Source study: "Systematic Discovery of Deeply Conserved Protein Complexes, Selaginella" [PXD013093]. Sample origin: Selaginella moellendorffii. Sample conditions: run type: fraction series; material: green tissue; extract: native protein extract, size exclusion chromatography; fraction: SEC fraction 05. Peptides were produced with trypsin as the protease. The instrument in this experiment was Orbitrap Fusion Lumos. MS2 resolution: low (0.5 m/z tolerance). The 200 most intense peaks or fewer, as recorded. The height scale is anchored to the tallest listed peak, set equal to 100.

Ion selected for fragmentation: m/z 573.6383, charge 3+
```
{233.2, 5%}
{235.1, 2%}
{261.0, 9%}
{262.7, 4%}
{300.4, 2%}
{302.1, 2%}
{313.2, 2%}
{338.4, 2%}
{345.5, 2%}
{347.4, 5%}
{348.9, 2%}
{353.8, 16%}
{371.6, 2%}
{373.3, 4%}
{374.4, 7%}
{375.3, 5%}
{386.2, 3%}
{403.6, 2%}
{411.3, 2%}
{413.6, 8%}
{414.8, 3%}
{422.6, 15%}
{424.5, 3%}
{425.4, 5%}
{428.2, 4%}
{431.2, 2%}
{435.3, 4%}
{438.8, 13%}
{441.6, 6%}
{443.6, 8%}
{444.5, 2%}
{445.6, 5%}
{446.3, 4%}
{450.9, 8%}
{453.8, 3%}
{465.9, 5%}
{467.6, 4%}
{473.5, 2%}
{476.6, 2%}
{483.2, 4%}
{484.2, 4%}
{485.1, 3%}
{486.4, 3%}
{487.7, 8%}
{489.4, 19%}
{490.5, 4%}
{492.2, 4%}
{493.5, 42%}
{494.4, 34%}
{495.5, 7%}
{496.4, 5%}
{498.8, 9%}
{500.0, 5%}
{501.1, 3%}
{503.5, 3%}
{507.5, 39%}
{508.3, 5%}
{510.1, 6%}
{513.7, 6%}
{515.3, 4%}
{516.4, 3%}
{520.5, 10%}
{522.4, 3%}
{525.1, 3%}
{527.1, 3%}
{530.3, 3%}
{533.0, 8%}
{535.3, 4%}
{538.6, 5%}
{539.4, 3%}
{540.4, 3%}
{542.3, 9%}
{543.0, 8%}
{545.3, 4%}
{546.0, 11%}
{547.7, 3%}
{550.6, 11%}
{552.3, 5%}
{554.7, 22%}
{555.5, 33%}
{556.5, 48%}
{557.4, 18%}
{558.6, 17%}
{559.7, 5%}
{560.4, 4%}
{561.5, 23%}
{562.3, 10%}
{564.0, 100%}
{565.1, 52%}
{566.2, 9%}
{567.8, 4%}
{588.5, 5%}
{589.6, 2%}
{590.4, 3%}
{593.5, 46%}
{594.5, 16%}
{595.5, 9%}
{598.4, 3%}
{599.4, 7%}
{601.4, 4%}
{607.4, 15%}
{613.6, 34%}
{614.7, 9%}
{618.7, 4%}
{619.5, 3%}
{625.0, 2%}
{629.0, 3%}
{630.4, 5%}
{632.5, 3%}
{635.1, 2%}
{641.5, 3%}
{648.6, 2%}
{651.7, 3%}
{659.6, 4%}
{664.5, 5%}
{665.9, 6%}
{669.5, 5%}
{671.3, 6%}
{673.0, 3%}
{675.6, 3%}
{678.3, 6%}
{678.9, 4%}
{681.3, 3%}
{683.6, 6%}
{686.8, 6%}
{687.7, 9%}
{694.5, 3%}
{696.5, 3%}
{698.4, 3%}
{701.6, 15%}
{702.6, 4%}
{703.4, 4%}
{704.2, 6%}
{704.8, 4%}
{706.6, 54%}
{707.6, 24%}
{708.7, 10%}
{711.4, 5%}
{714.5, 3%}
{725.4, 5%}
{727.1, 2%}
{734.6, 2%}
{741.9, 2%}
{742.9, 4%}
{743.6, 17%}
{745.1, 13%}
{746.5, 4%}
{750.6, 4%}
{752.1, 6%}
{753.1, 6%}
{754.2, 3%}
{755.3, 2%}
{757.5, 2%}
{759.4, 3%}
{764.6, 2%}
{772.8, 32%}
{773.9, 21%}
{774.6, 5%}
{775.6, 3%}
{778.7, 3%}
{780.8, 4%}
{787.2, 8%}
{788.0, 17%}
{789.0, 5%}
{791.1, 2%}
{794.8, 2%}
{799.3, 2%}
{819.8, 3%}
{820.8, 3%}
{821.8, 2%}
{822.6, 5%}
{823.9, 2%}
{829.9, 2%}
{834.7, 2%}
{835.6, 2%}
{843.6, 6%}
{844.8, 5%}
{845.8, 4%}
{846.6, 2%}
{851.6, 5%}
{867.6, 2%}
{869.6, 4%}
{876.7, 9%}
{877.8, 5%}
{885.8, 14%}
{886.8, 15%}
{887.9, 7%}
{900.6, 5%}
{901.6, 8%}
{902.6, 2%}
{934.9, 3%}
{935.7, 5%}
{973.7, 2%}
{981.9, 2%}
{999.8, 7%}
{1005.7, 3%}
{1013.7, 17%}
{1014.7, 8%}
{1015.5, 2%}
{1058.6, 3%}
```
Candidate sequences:
#1 SSSDHSLEGILVFLSK - 99%
Mods: none; Formula: C76H123N19O26; Calculated monoisotopic mass: 1717.8887 Da; Error: +2.6 ppm; Explained intensity: 28%; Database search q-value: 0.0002; Taxon: Selaginella moellendorffii; Measured neutral mass: 1717.893 Da; Stretches of unproven order: S3-S6, S15-K16
Labelled peaks:
* 347.4 = y3
* 593.5 = y5
* 706.6 = y6
* 876.7 = y8
* 438.8 = y8++
* 1005.7 = y9
* 772.8 = y14++
* 601.4 = b6
* 714.5 = b7
* 422.6 = b8++
* 900.6 = b9
* 1013.7 = b10
* 507.5 = b10++
* 564.0 = b11++
* 613.6 = b12++
* 743.6 = b14++
* 594.5 = y5 M+1
* 707.6 = y6 M+1
* 877.8 = y8 M+1
* 1014.7 = b10 M+1